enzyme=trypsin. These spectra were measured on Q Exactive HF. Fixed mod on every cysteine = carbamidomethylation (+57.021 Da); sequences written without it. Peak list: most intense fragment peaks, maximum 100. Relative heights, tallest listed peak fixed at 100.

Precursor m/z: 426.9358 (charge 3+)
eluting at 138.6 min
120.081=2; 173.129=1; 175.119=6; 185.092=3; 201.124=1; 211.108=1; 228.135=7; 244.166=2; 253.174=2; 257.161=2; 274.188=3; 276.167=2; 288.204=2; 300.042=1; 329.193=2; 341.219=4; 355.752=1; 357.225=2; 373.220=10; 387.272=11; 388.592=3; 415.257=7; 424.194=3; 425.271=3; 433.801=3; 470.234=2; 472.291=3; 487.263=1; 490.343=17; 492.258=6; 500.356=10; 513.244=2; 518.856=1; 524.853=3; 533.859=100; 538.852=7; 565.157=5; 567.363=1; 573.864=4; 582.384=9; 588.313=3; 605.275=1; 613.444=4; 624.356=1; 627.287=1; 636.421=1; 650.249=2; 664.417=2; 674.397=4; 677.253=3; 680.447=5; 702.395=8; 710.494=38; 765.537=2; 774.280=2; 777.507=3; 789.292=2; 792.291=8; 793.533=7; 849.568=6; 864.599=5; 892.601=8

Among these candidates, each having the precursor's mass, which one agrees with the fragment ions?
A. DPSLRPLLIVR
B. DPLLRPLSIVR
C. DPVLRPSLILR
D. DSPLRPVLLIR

A.

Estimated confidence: near certain, 99%
Identified fragments:
- 173.129: int SL-CO
- 175.119: y1
- 185.092: a2
- 201.124: int SL
- 257.161: y2-NH3
- 274.188: y2
- 355.752: y6^2+
- 357.225: int SLR
- 387.272: y3
- 388.592: y10^3+
- 433.801: y7^2+
- 490.343: y8^2+
- 500.356: y4
- 524.853: y9-H2O^2+
- 533.859: y9^2+
- 582.384: y10^2+
- 613.444: y5
- 664.417: int PSLRPL
- 710.494: y6
- 849.568: y7-NH3